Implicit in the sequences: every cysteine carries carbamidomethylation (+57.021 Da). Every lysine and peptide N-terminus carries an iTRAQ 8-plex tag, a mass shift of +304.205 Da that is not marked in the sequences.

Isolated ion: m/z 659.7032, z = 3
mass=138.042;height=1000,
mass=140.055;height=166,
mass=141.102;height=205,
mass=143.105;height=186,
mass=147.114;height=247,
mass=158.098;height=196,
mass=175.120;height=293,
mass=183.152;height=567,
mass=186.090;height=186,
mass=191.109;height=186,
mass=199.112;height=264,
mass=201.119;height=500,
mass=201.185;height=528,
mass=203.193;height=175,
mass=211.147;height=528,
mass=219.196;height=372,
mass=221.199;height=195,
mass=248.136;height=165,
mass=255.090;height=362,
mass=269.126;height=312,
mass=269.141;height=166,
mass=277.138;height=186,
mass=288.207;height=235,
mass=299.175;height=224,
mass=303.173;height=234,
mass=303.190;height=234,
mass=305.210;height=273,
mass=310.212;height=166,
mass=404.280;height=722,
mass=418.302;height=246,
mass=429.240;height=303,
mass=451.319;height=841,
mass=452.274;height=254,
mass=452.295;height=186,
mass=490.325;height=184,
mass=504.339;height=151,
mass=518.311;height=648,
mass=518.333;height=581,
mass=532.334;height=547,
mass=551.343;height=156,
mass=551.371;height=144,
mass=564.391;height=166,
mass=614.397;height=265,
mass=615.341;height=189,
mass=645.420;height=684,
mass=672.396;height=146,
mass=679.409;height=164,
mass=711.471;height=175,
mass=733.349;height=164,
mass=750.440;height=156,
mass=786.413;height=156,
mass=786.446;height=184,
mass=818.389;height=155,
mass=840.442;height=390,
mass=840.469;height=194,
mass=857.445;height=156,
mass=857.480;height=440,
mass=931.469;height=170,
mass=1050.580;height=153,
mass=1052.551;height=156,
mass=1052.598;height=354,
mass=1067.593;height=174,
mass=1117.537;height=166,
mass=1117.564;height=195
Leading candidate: FVQAVTDQAVGVGLIR
Conf.: 0.90
Other candidates: none
Modified residues: only the fixed ones
Precursor mass error: -24.5 ppm
Intensity explained: 10%
Cleavages seen: 7 of 15
Residues the ladder does not order: V5-V10, G11-L14
Peak assignments:
mass=138.042;height=1000 (n/a),
mass=140.055;height=166 (n/a),
mass=141.102;height=205 (n/a),
mass=143.105;height=186 (n/a),
mass=147.114;height=247 (n/a),
mass=158.098;height=196 (n/a),
mass=175.120;height=293 (y1),
mass=183.152;height=567 (n/a),
mass=186.090;height=186 (n/a),
mass=191.109;height=186 (n/a),
mass=199.112;height=264 (n/a),
mass=201.119;height=500 (n/a),
mass=201.185;height=528 (n/a),
mass=203.193;height=175 (n/a),
mass=211.147;height=528 (n/a),
mass=219.196;height=372 (n/a),
mass=221.199;height=195 (n/a),
mass=248.136;height=165 (n/a),
mass=255.090;height=362 (n/a),
mass=269.126;height=312 (n/a),
mass=269.141;height=166 (n/a),
mass=277.138;height=186 (n/a),
mass=288.207;height=235 (y2),
mass=299.175;height=224 (n/a),
mass=303.173;height=234 (n/a),
mass=303.190;height=234 (n/a),
mass=305.210;height=273 (tag ion),
mass=310.212;height=166 (n/a),
mass=404.280;height=722 (n/a),
mass=418.302;height=246 (n/a),
mass=429.240;height=303 (n/a),
mass=451.319;height=841 (n/a),
mass=452.274;height=254 (b1),
mass=452.295;height=186 (n/a),
mass=490.325;height=184 (n/a),
mass=504.339;height=151 (n/a),
mass=518.311;height=648 (n/a),
mass=518.333;height=581 (n/a),
mass=532.334;height=547 (n/a),
mass=551.343;height=156 (b2),
mass=551.371;height=144 (n/a),
mass=564.391;height=166 (n/a),
mass=614.397;height=265 (y6),
mass=615.341;height=189 (n/a),
mass=645.420;height=684 (n/a),
mass=672.396;height=146 (n/a),
mass=679.409;height=164 (b3),
mass=711.471;height=175 (n/a),
mass=733.349;height=164 (n/a),
mass=750.440;height=156 (b4),
mass=786.413;height=156 (n/a),
mass=786.446;height=184 (n/a),
mass=818.389;height=155 (n/a),
mass=840.442;height=390 (n/a),
mass=840.469;height=194 (n/a),
mass=857.445;height=156 (n/a),
mass=857.480;height=440 (n/a),
mass=931.469;height=170 (n/a),
mass=1050.580;height=153 (n/a),
mass=1052.551;height=156 (n/a),
mass=1052.598;height=354 (n/a),
mass=1067.593;height=174 (n/a),
mass=1117.537;height=166 (n/a),
mass=1117.564;height=195 (n/a)

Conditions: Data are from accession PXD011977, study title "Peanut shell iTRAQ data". Sample origin: Arachis hypogaea. The sample: run type: fraction series; material: shell; extract: high-pH reversed-phase peptide fraction; itraq channels: mixed treatment conditions. Proteins were proteolysed with trypsin. The instrument in this experiment was TripleTOF 5600.